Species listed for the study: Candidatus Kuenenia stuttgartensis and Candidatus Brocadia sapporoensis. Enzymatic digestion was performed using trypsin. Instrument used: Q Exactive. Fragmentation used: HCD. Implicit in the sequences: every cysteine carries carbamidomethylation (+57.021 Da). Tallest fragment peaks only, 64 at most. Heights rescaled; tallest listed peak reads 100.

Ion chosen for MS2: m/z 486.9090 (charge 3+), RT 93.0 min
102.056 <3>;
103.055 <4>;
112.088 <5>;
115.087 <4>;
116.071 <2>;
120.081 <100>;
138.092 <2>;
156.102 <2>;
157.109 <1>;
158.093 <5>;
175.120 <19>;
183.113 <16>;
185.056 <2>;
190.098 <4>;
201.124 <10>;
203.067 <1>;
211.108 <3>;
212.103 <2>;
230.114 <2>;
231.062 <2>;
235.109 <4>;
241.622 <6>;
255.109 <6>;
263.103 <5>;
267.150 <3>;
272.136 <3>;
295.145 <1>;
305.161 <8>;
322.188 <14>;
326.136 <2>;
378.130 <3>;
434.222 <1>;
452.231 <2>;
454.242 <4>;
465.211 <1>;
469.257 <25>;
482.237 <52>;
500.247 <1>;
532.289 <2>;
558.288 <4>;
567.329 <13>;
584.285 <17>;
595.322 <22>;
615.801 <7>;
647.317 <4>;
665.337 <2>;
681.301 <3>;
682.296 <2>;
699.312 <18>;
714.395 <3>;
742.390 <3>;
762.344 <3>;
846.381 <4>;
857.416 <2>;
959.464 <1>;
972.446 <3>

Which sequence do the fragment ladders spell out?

The 3+ precursor at m/z 486.9090 corresponds to a neutral mass of 1457.705 Da.

y ions, from the C-terminus, starting at water plus a proton (19.018):
y1 175.120: +156.102 = R
y2 322.188: +147.068 = F
y3 469.257: +147.069 = F
y4 584.285: +115.028 = D
y5 699.312: +115.027 = D
y6 846.381: +147.069 = F
y7 959.464: +113.083 = L/I
What is left from the last y ion to MH+: 499.25 = a gap that this step does not resolve

Sequence with mass gaps: (499.25 Da)LFDDFFR. Leu and Ile weigh the same, so both are written L.

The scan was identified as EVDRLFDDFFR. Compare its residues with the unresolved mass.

EVDR accounts for the 499.25 gap (calc. 499.239).
Total: 1457.694 Da calculated, 1457.705 Da from the precursor.

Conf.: very strong, 99%
Identified fragments: 120.081 Imm-F | 482.237 b(4)-H2O | 469.257 y(3) | 595.322 b(5)-H2O | 175.120 y(1) | 699.312 y(5) | 584.285 y(4) | 322.188 y(2) | 201.124 a(2) | 305.161 y(2)-NH3 | 615.801 y(9)²⁺ | 241.622 b(4)-H2O²⁺ | 263.103 internal-FD | 112.088 Imm-R-NH3 | 158.093 y(1)-NH3 | 846.381 y(6) | 235.109 internal-FD-CO | 558.288 y(8)²⁺ | 211.108 b(2)-H2O | 378.130 internal-FDD | 681.301 y(5)-H2O | 267.150 internal-FF-CO | 102.056 a(1) | 272.136 internal-DR | 742.390 b(6)-H2O | 972.446 b(8)-H2O | 326.136 b(3)-H2O | 857.416 b(7)-H2O | 231.062 internal-DD | 532.289 internal-DRLF | 452.231 y(3)-NH3 | 665.337 y(10)²⁺ | 203.067 internal-DD-CO | 500.247 b(4) | 959.464 y(7) | 295.145 internal-FF | 157.109 y(1)-H2O